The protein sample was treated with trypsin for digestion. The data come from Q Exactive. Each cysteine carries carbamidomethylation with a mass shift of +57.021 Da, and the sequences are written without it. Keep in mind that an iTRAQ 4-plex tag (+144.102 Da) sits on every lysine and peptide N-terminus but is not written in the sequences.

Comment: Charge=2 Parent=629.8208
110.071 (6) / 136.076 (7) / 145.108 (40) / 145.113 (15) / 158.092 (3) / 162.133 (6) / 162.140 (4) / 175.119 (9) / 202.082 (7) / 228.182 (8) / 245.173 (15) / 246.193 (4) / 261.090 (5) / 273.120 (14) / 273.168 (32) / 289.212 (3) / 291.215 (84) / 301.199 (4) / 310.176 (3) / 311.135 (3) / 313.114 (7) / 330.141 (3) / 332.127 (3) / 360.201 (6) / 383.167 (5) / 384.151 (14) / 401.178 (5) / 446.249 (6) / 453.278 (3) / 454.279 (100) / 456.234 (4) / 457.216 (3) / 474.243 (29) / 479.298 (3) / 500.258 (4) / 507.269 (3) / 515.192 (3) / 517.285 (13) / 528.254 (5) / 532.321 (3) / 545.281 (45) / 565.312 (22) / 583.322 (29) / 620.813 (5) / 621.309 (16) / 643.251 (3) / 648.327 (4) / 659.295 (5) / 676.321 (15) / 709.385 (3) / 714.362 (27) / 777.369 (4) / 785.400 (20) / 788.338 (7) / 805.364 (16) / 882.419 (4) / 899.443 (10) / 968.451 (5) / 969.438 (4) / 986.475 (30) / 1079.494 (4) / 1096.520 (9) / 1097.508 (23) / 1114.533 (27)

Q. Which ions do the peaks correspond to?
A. 291.215 is y1; 454.279 is y2; 583.322 is y3; 714.362 is y4; 785.400 is y5; 899.443 is y6; 986.475 is y7; 273.168 is b1; 360.201 is b2; 474.243 is b3; 545.281 is b4; 676.321 is b5; 805.364 is b6; 565.312 is y3-18; 882.419 is y6-17; 456.234 is b3-18; 457.216 is b3-17; 528.254 is b4-17; 659.295 is b5-17; 788.338 is b6-17; 245.173 is a1; 446.249 is a3; 517.285 is a4; 648.327 is a5; 777.369 is a6; 620.813 is p-18(2+); 621.309 is p-17(2+); 202.082 is internal SN; 261.090 is internal ME; 273.120 is internal SNA; 332.127 is internal AME; 136.076 is immonium Y; 145.108 is tag ion

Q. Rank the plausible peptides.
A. QSNAMEYK (firm, 99%)